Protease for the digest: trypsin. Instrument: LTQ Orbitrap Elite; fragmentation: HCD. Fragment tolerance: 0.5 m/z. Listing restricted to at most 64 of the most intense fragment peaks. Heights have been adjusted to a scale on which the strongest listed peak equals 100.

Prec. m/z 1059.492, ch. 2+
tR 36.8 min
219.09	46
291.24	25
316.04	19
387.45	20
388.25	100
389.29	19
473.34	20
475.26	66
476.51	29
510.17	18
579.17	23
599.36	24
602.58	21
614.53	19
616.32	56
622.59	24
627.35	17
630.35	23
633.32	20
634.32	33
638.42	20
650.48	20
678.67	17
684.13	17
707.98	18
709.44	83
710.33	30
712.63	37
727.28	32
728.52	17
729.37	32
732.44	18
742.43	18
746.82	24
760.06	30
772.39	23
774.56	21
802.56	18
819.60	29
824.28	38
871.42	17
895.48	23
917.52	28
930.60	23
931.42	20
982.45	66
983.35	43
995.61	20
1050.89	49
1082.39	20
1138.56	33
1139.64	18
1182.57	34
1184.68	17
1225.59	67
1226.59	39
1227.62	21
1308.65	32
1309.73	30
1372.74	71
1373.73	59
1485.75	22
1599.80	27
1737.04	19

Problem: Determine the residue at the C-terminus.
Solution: Residue: lysine (K).

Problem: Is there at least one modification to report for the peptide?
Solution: Yep: oxidation on M8.

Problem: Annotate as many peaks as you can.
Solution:
y3 +SGK: 291.24
y4 +P: 388.25
y5 +S: 475.26
y7 +SF: 709.44
y8 +D: 824.28
y9 +A: 895.48
y10 +S: 982.45
y12 +GV: 1138.56
y13 +S: 1225.59
y14 +M(ox): 1372.74
y15 +I: 1485.75
y16 +N: 1599.80
b2 +FA: 219.09
b6: 633.32
b6-NH3: 616.32
b7-NH3: 729.37
parent-H2O++: 1050.89
y4 M+1: 389.29
y7 M+1: 710.33
y10 M+1: 983.35
y12 M+1: 1139.64
y13 M+1: 1226.59
y14 M+1: 1373.73

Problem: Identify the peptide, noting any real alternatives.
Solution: FAVSNNIM(ox)SGVSADSFSPSGK
Confidence: 99%

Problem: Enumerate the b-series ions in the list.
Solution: b2 and b6.